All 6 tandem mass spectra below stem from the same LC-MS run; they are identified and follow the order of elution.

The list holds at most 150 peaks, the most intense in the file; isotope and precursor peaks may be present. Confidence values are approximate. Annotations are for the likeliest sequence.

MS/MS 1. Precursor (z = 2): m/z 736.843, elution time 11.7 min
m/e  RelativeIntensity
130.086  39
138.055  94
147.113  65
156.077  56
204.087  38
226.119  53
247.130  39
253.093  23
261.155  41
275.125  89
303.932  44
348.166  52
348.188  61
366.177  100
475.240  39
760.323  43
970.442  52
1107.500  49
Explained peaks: 147.113 y1 | 261.155 y2 | 348.188 y3 | 970.442 y8 | 1107.500 y9 | 366.177 b3 | 130.086 y1-NH3 | 348.166 b3-H2O | 247.130 HH-CO internal | 253.093 DH internal | 275.125 HH internal
Match: LDHHTDKYDSNK
How sure: 90%
Next best: none close

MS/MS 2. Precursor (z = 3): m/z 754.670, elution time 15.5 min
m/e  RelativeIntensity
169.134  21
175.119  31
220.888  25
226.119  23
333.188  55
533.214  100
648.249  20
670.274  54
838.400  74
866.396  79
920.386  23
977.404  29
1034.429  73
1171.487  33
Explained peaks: 175.119 y1 | 333.188 y3 | 920.386 y9 | 977.404 y10 | 1034.429 y11 | 1171.487 y12 | 533.214 b4 | 670.274 b5 | 866.396 b7 | 838.400 a7 | 226.119 PQ internal
Match: RTC(+57.02)DHPVPQHGGPSC(+57.02)AGDASR
How sure: 90%
Next best: none close

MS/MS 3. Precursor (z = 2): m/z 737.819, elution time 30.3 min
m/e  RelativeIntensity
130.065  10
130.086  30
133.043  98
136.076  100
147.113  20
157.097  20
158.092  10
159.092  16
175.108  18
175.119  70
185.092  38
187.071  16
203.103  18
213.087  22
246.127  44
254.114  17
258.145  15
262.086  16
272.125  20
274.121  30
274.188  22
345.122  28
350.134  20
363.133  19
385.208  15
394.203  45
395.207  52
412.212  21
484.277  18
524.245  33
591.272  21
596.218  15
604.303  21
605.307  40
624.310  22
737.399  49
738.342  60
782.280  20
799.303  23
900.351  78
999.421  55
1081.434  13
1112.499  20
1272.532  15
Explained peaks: 175.119 y1 | 395.207 y3 | 524.245 y4 | 799.303 y6 | 900.351 y7 | 999.421 y8 | 1112.499 y9 | 1272.532 y10 | 203.103 b2 | 363.133 b3 | 158.092 y1-NH3 | 782.280 y6-NH3 | 185.092 b2-H2O | 345.122 b3-H2O | 175.108 a2 | 187.071 EG internal | 246.127 C(+57.02)L-CO internal | 262.086 TC(+57.02) internal | 274.121 C(+57.02)L internal | 350.134 EGY internal | 133.043 imm(C(cam)) | 136.076 imm(Y)
Match: TTC(+57.02)LVTC(+57.02)DEGYR
How sure: 99%
Next best: none close

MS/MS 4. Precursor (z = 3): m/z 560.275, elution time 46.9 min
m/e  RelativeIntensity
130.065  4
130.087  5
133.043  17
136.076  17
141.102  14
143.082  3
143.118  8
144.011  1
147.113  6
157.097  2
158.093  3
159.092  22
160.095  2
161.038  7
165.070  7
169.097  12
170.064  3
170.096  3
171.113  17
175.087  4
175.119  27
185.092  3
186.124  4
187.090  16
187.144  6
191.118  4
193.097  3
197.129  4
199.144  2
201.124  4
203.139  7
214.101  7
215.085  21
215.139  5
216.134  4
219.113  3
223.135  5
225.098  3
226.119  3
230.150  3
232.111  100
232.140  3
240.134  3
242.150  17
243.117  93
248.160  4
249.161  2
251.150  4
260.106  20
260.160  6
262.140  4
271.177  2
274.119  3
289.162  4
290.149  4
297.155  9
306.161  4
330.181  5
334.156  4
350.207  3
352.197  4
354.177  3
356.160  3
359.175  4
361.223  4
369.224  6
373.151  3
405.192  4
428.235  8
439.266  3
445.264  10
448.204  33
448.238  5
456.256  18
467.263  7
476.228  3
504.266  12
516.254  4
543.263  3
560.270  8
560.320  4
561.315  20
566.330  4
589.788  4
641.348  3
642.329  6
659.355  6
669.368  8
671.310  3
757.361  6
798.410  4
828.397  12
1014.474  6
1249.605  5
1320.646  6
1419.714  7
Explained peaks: 175.119 y1 | 445.264 y3 | 223.135 y3++ | 659.355 y5 | 330.181 y5++ | 516.254 y8++ | 589.788 y9++ | 1249.605 y10 | 1320.646 y11 | 1419.714 y12 | 260.106 b2 | 359.175 b3 | 158.093 y1-NH3 | 428.235 y3-NH3 | 543.263 y4-NH3 | 641.348 y5-H2O | 642.329 y5-NH3 | 757.361 y6-NH3 | 828.397 y7-NH3 | 1014.474 y8-NH3 | 133.043 a1 | 232.111 a2 | 242.150 VAA internal | 290.149 AAF internal | 373.151 WAD internal | 405.192 AFW internal | 476.228 AAFW internal | 159.092 imm(W) | 160.095 imm(W) 13C
Match: C(+57.02)VVAAFWADVDNRR
How sure: 99%
Next best: none close

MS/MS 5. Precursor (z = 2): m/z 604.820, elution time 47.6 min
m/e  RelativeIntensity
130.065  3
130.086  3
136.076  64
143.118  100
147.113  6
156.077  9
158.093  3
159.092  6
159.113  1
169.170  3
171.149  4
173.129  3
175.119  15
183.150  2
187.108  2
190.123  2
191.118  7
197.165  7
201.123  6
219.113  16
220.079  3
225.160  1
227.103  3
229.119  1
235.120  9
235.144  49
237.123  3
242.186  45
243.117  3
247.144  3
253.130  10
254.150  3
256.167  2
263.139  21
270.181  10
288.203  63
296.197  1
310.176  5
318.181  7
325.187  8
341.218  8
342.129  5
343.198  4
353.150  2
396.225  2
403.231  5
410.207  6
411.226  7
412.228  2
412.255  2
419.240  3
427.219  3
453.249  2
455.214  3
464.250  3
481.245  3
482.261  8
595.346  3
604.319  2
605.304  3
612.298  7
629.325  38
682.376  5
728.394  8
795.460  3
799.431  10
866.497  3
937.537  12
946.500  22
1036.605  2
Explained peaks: 175.119 y1 | 288.203 y2 | 403.231 y3 | 629.325 y5 | 728.394 y6 | 799.431 y7 | 946.500 y8 | 263.139 b2 | 410.207 b3 | 481.245 b4 | 158.093 y1-NH3 | 612.298 y5-NH3 | 235.144 a2 | 453.249 a4 | 191.118 FA-CO internal | 201.123 DI-CO internal | 219.113 FA internal | 227.103 PE internal | 229.119 DI internal | 247.144 VF internal | 318.181 VFA internal | 342.129 PED internal | 455.214 PEDI internal | 136.076 imm(Y)
Match: YVFAVPEDIR
How sure: 99%
Next best: none close

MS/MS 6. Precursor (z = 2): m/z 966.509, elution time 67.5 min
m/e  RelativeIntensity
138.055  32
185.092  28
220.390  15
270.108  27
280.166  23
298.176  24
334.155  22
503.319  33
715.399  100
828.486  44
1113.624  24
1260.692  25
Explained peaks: 503.319 y5 | 715.399 y7 | 828.486 y8 | 1113.624 y10 | 1260.692 y11 | 270.108 b3-H2O | 185.092 SP internal | 280.166 PSI-H2O internal | 298.176 PSI internal | 334.155 FW internal
Match: ASESPSIFWVLPDGSVLK
How sure: 90%
Next best: none close

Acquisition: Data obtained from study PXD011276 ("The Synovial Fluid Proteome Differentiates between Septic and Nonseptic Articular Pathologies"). Organism of origin: Equus caballus. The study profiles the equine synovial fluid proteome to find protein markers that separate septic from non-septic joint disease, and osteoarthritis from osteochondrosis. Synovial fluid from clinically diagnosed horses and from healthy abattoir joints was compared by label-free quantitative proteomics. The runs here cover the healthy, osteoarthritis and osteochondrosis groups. The sample: material: synovial fluid; health: osteochondrosis; extract: ProteoMiner low-abundance protein enrichment, on-bead tryptic digest. Protease used: trypsin. What were the spectra measured on? Q Exactive.